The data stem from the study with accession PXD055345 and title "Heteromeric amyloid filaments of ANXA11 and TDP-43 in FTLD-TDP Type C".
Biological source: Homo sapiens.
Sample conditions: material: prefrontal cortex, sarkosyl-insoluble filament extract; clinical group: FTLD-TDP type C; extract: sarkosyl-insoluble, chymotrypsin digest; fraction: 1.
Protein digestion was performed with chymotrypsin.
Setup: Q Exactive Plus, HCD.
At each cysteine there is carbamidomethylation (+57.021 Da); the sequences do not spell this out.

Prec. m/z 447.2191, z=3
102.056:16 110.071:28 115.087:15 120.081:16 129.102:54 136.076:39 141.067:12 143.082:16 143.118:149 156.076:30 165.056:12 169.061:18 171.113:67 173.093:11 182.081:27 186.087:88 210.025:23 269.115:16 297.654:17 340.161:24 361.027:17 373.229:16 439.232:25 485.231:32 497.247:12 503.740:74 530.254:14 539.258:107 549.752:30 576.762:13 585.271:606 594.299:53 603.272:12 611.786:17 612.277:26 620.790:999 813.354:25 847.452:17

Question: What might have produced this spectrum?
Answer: VAAERCVRESY (confident, 99%)

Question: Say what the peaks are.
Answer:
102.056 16 E immonium
110.071 28 none
115.087 15 internal AA-CO
120.081 16 none
129.102 54 none
136.076 39 Y immonium
141.067 12 none
143.082 16 internal AA
143.118 149 a2+
156.076 30 none
165.056 12 none
169.061 18 none
171.113 67 b2+
173.093 11 none
182.081 27 y1+
186.087 88 none
210.025 23 none
269.115 16 y2+
297.654 17 none
340.161 24 none
361.027 17 none
373.229 16 none
439.232 25 none
485.231 32 y7++
497.247 12 none
503.740 74 none
530.254 14 none
539.258 107 none
549.752 30 y8++
576.762 13 y9-NH3++
585.271 606 y9++
594.299 53 none
603.272 12 none
611.786 17 y10-H2O++
612.277 26 y10-NH3++
620.790 999 y10++
813.354 25 y6+
847.452 17 none

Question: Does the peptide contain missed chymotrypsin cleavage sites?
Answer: Missed sites: 0.

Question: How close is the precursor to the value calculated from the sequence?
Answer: The calculated m/z equals 447.2190; accordingly, the error equals +0.3 ppm.